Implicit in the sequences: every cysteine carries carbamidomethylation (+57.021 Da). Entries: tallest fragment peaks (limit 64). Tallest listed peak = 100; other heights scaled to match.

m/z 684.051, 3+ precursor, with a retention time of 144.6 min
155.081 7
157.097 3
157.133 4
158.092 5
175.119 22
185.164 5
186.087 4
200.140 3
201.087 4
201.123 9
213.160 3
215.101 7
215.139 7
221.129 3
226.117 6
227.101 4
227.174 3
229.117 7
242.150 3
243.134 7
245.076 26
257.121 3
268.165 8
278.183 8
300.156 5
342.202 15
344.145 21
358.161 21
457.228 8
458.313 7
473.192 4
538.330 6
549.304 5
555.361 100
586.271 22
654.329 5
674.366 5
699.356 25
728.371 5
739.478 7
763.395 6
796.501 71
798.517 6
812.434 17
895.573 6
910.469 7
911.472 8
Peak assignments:
* 155.081 = PG internal
* 157.097 = VG internal
* 158.092 = y1-NH3
* 175.119 = y1
* 185.164 = LV-CO internal
* 201.123 = DL-CO internal
* 213.160 = LV internal
* 215.101 = VD internal
* 215.139 = a2
* 227.174 = IL internal
* 229.117 = DL internal
* 242.150 = GAI internal
* 243.134 = b2
* 245.076 = ED internal
* 268.165 = IPG internal
* 278.183 = y5^2
* 342.202 = LDI internal
* 344.145 = DLD internal
* 358.161 = b3
* 457.228 = DLDI internal
* 458.313 = y4
* 538.330 = y5-NH3
* 555.361 = y5
* 586.271 = b5
* 699.356 = b6
* 739.478 = y7
* 796.501 = y8
* 812.434 = b7
* 895.573 = y9
Peptide matches:
* IEDLDILVDEVGAIPGILR (almost certain, 99%)
Modifications: none
Monoisotopic mass: 2049.1358 Da
Share of listed intensity explained: 84%
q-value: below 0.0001
Organism: Ruegeria pomeroyi
Measured neutral mass: 2049.131 Da

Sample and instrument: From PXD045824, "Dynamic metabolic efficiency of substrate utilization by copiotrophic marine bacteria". The study's record names Alteromonas macleodii and Ruegeria pomeroyi DSS-3. Recorded for this sample: strain: DSS-3; material: cells; medium: acetate. Digestion was done with trypsin. The data come from Orbitrap Fusion.